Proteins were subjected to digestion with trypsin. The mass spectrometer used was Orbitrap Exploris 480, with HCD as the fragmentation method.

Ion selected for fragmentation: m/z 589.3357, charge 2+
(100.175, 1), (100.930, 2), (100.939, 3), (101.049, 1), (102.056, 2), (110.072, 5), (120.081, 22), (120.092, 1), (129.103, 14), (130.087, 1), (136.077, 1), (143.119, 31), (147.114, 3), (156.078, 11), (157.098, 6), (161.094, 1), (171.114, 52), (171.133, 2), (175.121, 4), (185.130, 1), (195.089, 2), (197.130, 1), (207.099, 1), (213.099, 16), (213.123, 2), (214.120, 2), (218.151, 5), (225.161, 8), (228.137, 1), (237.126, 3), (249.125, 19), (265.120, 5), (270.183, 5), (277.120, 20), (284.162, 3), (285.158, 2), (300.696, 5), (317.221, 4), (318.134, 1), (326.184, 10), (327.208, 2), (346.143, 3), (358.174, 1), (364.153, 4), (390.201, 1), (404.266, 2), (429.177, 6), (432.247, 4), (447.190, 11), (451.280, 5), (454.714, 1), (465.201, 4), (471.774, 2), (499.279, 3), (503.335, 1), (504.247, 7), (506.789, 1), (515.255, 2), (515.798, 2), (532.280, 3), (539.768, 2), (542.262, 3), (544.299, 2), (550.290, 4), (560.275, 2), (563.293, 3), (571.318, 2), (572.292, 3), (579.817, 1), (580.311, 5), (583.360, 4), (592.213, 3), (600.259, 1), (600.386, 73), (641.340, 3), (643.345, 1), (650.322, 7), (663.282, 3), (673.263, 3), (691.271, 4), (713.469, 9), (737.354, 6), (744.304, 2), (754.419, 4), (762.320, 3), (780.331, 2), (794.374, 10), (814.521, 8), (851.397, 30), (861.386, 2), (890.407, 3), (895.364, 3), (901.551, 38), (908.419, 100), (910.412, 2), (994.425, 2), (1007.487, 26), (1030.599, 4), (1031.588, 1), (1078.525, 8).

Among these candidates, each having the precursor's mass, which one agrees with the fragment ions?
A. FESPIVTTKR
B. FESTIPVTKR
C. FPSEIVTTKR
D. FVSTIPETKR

B (FESTIPVTKR).

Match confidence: 99%
Fragment ions: 102.056 [E immonium] | 120.081 [F immonium] | 175.121 [y1] | 249.125 [a2] | 277.120 [b2] | 300.696 [y5++] | 318.134 [int. EST] | 346.143 [b3-H2O] | 364.153 [b3] | 404.266 [y3] | 447.190 [b4-H2O] | 451.280 [y8++] | 465.201 [b4] | 503.335 [y4] | 506.789 [y9-H2O++] | 515.798 [y9++] | 560.275 [b5-H2O] | 583.360 [y5-NH3] | 600.386 [y5] | 713.469 [y6] | 814.521 [y7] | 901.551 [y8] | 1030.599 [y9]